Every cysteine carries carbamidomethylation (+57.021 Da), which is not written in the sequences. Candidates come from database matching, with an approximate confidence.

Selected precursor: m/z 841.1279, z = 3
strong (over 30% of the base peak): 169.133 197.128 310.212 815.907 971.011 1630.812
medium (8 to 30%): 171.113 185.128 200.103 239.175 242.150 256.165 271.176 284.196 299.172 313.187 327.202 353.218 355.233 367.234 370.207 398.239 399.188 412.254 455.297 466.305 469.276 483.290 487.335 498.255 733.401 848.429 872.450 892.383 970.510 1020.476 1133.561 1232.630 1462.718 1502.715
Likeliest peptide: VAIAAGVPVIPATEVLGDDMDAIRK
Match confidence: very high, 99%
Modifications: none
Elemental formula: C111H189N29O35S
Matched intensity: 83%
Bond coverage: 14 of 24
Precursor neutral mass: 2520.362 Da
Annotation: [(487.335, "y4+"), (733.401, "y6+"), (848.429, "y7+"), (1020.476, "y9+"), (1133.561, "y10+"), (1232.630, "y11+"), (1462.718, "y13+"), (1630.812, "y15+"), (815.907, "y15++"), (872.450, "y16++"), (970.510, "y18++"), (171.113, "b2+"), (284.196, "b3+"), (355.233, "b4+"), (483.290, "b6+"), (455.297, "a6+"), (169.133, "internal VP-CO"), (185.128, "internal AI"), (197.128, "internal VP"), (200.103, "internal AAG"), (256.165, "internal AIA"), (299.172, "internal AAGV"), (310.212, "internal PVI"), (313.187, "internal IAAG"), (327.202, "internal AIAA"), (353.218, "internal GVPV"), (399.188, "internal PATE"), (498.255, "internal PATEV"), (971.011, "y18++ isotope")]

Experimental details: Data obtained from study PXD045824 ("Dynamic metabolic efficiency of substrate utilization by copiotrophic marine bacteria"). Species listed for the study: Alteromonas macleodii and Ruegeria pomeroyi DSS-3. The sample: strain: DSS-3; material: cells; medium: acetate. Digestion was done with trypsin. Acquired on Orbitrap Fusion.